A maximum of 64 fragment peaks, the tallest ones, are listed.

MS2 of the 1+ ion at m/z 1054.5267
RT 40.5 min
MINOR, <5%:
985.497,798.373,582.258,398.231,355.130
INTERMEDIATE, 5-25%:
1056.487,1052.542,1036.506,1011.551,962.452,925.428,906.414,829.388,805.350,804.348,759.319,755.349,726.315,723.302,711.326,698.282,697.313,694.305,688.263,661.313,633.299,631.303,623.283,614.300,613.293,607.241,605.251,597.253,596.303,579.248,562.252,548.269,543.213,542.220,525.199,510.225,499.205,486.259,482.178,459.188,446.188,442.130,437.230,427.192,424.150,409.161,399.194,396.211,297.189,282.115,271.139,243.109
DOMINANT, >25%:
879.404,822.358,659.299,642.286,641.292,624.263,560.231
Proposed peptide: NQTDTVYTI, 99%
Chemical formula: C45H71N11O18; Precursor error: +20.5 ppm; Bonds covered: 5 of 8; Protein: Phospholipid-transporting ATPase VB (ATP10B, O94823); Measured neutral mass: 1053.519 Da
Assigned peaks:
641.29 → b6-H2O
822.36 → b7
659.30 → b6
560.23 → b5
642.29 → b6-H2O isotope
542.22 → b5-H2O
805.35 → b7-NH3
459.19 → b4
396.21 → y3
631.30 → a6
804.35 → b7-H2O
243.11 → b2
1036.51 → prec-H2O
446.19 → internal-QTDT
543.21 → b5-NH3

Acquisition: The material is from Homo sapiens. Sample conditions: material: pancreatic islets; clinical group: non-diabetic donor; treatment: none (untreated); extract: HLA class I-bound peptides (W6/32 immunoprecipitation). No enzymatic digestion preceded the measurement of these peptides. MS used: timsTOF SCP.